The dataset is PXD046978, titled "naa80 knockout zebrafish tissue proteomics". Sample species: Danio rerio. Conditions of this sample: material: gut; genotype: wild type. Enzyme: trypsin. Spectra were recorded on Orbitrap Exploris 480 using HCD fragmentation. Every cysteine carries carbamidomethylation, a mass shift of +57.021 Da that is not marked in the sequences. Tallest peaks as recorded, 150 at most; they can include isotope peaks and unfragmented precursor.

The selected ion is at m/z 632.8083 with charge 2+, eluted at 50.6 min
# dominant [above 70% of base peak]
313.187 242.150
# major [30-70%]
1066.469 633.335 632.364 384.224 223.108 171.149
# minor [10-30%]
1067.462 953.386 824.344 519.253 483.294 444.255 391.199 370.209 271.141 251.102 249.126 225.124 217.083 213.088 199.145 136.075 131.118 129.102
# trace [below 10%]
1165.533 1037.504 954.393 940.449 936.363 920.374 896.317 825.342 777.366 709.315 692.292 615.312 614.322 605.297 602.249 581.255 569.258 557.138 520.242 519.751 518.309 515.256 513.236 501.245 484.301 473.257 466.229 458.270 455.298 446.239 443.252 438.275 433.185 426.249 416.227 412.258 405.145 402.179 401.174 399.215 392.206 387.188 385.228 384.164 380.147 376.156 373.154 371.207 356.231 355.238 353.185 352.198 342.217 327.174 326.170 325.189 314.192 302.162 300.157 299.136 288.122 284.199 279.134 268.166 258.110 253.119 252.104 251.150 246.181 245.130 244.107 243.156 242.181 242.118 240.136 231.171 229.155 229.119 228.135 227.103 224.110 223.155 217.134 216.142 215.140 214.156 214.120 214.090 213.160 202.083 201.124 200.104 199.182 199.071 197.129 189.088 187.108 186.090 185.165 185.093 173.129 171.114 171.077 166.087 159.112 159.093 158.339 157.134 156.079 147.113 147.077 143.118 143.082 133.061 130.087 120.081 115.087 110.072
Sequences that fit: {"VVIEDQDGFDK": "99%"}
Mods: none; Formula: C55H85N13O21; Explained intensity: 19%; Source protein: Thioredoxin (txna, Q7ZUI4); Location: 3-13; Species: Danio rerio; Neutral mass: 1263.602 Da; Termini: one end was not made by the enzyme; Residues whose order the peaks leave open: G8-D10
Fragment annotation: immonium F at 120.08; y_1-H2O at 129.10; y_1-NH3 at 130.09; y_1 at 147.11; a_2 at 171.15; b_2 at 199.15; y_3-H2O at 391.20; y_3-H2O iso1 at 392.21; y_4 at 466.23; y_5 at 581.26; y_6-NH3 at 692.29; y_6 at 709.32; y_7 at 824.34; y_7 iso1 at 825.34; y_8-NH3 at 936.36; y_8 at 953.39; y_8 iso1 at 954.39; y_9 at 1066.47; y_10 at 1165.53